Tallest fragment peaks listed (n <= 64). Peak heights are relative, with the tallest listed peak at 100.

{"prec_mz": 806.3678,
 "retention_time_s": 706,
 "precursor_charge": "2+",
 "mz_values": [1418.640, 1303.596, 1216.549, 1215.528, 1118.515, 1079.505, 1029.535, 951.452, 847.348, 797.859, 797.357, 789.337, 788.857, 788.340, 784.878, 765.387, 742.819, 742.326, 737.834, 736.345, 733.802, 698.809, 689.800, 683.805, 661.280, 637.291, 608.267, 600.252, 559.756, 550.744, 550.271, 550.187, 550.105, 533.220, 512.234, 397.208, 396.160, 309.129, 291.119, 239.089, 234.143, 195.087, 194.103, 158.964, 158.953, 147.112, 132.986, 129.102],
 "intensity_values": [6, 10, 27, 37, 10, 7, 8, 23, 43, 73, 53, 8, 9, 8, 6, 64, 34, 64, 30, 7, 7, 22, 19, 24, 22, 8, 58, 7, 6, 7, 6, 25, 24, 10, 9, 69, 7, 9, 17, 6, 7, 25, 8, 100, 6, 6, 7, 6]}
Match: HGNSHQGEPRDYSK
Certainty: very strong, 99%
Next best: none
Theoretical neutral mass: 1610.7186 Da | Error: +1.5 ppm | Bond coverage: 11 of 13 | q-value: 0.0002 | Protein: Keratin, type I cytoskeletal 10 (KRT10, P13645) | Order not fixed by the main ion series: G7-E8, P9-R10
Assigned peaks: 129.102 (y1-H2O), 147.112 (y1), 195.087 (b2), 234.143 (y2), 291.119 (b3-H2O), 309.129 (b3), 396.160 (b4), 397.208 (y3), 512.234 (y4), 533.220 (b5), 550.744 (b10(2+)), 608.267 (b11(2+)), 661.280 (b6), 689.800 (b12(2+)), 737.834 (y13(2+)), 765.387 (y6), 797.357 (p-H2O(2+)), 797.859 (p-NH3(2+)), 847.348 (b8), 951.452 (y8), 1079.505 (y9), 1215.528 (b11), 1216.549 (y10), 1303.596 (y11)

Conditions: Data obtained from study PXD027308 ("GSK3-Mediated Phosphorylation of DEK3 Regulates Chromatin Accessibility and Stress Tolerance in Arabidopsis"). The sample was obtained from Arabidopsis thaliana. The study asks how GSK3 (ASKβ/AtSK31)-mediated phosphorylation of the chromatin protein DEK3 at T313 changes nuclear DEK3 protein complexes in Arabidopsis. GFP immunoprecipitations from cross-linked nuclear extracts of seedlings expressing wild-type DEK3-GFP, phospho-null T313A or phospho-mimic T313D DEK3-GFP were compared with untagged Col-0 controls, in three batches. Sample details: material: seedling nuclei; time: 10 days old; treatment: GFP immunoprecipitation; extract: anti-GFP pull-down of cross-linked nuclear extract. Proteins were subjected to digestion with trypsin. The mass spectrometer used was Q Exactive, with HCD as the fragmentation method.